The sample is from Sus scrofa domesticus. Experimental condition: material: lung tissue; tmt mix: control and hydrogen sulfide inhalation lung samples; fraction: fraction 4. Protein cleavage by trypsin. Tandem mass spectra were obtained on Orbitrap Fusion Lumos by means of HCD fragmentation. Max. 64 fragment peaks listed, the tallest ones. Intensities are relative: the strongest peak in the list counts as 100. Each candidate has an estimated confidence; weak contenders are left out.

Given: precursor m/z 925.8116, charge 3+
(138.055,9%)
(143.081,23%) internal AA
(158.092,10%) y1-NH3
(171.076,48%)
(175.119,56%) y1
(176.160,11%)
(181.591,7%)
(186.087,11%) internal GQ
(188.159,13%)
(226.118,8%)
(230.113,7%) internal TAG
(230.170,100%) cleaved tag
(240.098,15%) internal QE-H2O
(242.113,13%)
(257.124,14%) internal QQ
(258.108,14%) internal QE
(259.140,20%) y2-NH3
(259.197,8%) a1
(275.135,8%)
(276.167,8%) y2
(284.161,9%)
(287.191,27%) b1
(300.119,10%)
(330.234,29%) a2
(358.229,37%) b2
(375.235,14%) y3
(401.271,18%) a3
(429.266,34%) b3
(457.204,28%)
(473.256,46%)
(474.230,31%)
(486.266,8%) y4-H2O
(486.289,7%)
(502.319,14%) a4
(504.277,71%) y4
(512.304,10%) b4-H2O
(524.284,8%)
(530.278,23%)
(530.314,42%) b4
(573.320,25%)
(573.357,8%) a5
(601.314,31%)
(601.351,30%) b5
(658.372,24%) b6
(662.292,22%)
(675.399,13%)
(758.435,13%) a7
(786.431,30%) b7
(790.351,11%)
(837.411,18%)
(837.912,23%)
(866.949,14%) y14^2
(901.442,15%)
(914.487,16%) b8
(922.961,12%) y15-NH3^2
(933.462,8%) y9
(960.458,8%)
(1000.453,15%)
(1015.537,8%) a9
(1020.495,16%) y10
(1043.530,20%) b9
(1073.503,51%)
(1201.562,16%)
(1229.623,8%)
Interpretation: [TMT6plex]-GAATAGQQEPEK[TMT6plex]ESGGSIDEVTR, probability 99%
Mods: a TMT 6/10/11-plex tag on the N-terminus and a TMT 6/10/11-plex tag on K12 | Formula: C109[13C]8H193N31[15N]2O44 | Calculated mass: 2774.4088 Da | Bonds covered: 15 of 22 | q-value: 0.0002 | Protein: Methionine aminopeptidase 2 (METAP2, A0A8D1B1C5) | Protein positions: 47-69 | Order not fixed by the main ion series: P10-E13, G15-D19